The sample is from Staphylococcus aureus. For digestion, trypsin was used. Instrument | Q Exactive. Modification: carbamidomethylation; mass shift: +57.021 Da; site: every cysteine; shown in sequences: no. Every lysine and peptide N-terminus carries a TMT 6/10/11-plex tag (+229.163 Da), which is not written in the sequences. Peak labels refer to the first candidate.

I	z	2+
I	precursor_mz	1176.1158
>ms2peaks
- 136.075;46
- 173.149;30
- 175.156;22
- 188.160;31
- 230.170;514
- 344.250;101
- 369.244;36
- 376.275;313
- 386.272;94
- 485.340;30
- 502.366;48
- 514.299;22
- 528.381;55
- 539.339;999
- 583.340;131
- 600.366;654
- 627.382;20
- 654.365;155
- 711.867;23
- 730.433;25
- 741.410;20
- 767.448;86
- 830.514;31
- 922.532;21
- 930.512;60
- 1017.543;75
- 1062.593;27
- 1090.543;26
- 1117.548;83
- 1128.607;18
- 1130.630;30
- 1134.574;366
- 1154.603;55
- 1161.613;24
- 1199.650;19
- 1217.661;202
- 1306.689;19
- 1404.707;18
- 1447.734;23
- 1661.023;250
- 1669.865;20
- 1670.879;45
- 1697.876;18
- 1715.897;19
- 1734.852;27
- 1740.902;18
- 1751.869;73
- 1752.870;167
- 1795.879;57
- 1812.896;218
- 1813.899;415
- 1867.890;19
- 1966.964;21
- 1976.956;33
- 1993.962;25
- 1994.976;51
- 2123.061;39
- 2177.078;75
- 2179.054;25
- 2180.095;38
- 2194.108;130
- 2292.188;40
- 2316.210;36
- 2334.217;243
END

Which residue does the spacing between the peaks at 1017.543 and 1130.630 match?
Spacing 113.087 -> leucine or isoleucine (L/I), residue mass 113.084.

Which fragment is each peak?
y1 +K	376.275
y2 +Y	539.339
y3 +D	654.365
y4 +L	767.448
y5 +Y	930.512
y6 +S	1017.543
y7 +L	1130.630
y8 +S	1217.661
y13	1751.869
b1 +R	386.272
b2 +V	485.340
b3 +D	600.366
b8	1134.574
b13	1697.876
b14 +D	1812.896
y8-H2O	1199.650
y13-NH3	1734.852
b3-NH3	583.340
b5-NH3	741.410
b8-NH3	1117.548
b11-NH3	1404.707
b14-NH3	1795.879
a13	1669.865
imm Y	136.075
intact tag	230.170
b14 M+1	1813.899

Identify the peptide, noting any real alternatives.
RVDGTFNDSLSYLDYK
P(correct): 0.99
Alternatives: n/a

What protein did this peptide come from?
Cysteine ABC transporter, substrate-binding protein (E1948_02165, A0AAE8P9K4), residues 179 to 194; the same sequence is also encoded elsewhere (other genes: 8).

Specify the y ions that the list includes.
y1, y2, y3, y4, y5, y6, y7, y8 and y13.

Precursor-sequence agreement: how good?
That is an error of -1.7 ppm, since the calculated m/z is 1176.1178.

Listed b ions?
b1, b2, b3, b8, b13 and b14.